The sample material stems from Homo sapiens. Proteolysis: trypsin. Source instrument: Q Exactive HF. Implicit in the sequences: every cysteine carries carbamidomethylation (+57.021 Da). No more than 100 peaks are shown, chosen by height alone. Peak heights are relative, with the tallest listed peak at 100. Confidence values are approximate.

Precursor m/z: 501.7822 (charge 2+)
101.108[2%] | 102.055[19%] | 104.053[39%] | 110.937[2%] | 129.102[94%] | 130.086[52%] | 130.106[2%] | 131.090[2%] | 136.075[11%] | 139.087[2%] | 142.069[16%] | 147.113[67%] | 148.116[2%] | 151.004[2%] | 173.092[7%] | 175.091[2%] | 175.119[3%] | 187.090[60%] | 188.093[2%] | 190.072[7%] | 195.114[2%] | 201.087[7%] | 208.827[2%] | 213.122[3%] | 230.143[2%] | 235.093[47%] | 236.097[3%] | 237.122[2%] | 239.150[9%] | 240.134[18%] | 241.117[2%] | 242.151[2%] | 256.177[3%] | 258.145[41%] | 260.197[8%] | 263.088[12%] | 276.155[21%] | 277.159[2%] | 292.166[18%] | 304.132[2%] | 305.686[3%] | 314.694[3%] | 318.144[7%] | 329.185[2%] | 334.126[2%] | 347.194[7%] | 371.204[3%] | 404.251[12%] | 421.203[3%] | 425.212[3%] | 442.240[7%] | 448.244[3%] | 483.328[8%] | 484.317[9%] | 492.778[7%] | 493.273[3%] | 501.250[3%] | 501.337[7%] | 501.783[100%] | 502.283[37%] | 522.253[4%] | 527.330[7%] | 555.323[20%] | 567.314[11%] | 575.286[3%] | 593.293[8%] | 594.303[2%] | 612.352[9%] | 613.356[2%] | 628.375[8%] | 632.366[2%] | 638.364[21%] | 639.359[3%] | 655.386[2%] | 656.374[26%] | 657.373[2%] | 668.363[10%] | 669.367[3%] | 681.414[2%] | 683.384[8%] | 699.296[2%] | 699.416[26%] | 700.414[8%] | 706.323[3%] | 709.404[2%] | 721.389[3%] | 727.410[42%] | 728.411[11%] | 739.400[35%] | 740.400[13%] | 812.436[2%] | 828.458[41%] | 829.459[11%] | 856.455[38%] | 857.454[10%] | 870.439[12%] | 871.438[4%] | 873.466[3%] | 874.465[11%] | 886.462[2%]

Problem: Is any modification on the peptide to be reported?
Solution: The answer is no.

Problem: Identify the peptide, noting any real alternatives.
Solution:
- VRDALTAEK: 99%

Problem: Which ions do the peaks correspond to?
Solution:
ion	m/z
y1 +K	147.11
y2 +E	276.16
y3 +A	347.19
y4 +T	448.24
y6 +AL	632.37
b2 +VR	256.18
b3 +D	371.20
b4 +A	442.24
b5 +L	555.32
b6 +T	656.37
b7 +A	727.41
b8 +E	856.46
y1-H2O	129.10
y1-NH3	130.09
y2-H2O	258.15
y3-H2O	329.19
y8-NH3	886.46
b2-NH3	239.15
b4-NH3	425.21
b6-H2O	638.36
b7-H2O	709.40
a5	527.33
a6	628.38
a7	699.42
a8	828.46
precursor-H2O^2	492.78
precursor^2	501.78
K immonium	101.11
E immonium	102.06
y1-H2O 13C	130.11
y1-NH3 13C	131.09
y1 13C	148.12
y2 13C	277.16
precursor^2 13C	502.28
b6 13C	657.37
a7 13C	700.41
b7 13C	728.41
a8 13C	829.46
b8 13C	857.45
Likely interfering peptide: MMATYKEK, 2+, precursor 501.24. Ions: b2 263.09, b3 334.13, y3 404.25, y4 567.31, y5 668.36, y6 739.40, y7 870.44